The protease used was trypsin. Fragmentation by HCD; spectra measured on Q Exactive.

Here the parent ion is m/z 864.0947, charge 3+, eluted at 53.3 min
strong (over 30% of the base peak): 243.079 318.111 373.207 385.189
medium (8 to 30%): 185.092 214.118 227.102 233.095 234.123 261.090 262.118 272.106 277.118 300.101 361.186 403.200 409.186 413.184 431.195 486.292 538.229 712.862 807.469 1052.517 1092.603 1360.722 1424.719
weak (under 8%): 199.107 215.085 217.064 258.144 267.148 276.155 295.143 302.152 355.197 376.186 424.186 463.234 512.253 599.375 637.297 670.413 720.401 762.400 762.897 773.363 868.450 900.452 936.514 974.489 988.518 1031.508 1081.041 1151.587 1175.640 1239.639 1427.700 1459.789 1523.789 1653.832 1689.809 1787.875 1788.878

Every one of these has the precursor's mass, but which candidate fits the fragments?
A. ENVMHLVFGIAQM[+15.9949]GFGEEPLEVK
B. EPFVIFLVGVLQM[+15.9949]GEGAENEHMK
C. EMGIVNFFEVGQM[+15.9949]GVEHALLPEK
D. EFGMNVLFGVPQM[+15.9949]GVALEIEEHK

EMGIVNFFEVGQM[+15.9949]GVEHALLPEK, candidate C. Matched b and y fragment ions: 1 for A, 1 for B, 17 for C and 2 for D.

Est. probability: 99%
Peak annotations:
- internal-PE-CO, 199.107
- internal-VN, 214.118
- internal-PE, 227.102
- a2, 233.095
- internal-NF-CO, 234.123
- b2-H2O, 243.079
- y2-H2O, 258.144
- b2, 261.090
- internal-NF, 262.118
- internal-FF-CO, 267.148
- y2, 276.155
- internal-FE, 277.118
- internal-FF, 295.143
- b3-H2O, 300.101
- internal-MGI, 302.152
- b3, 318.111
- y3-H2O, 355.197
- internal-VNF, 361.186
- y3, 373.207
- internal-FEV, 376.186
- a4, 403.200
- internal-NFF, 409.186
- b4-H2O, 413.184
- internal-FFE, 424.186
- b4, 431.195
- y4, 486.292
- b5-H2O, 512.253
- internal-NFFE, 538.229
- y5, 599.375
- y6, 670.413
- y13++, 712.862
- y14++, 762.400
- y14++ isotope, 762.897
- b7-H2O, 773.363
- y7, 807.469
- y16-CH4SO++, 868.450
- y16++, 900.452
- y8, 936.514
- y10, 1092.603
- y11-CH4SO, 1175.640
- y11, 1239.639
- y13-CH4SO, 1360.722
- y13, 1424.719
- y14-CH4SO, 1459.789
- y14, 1523.789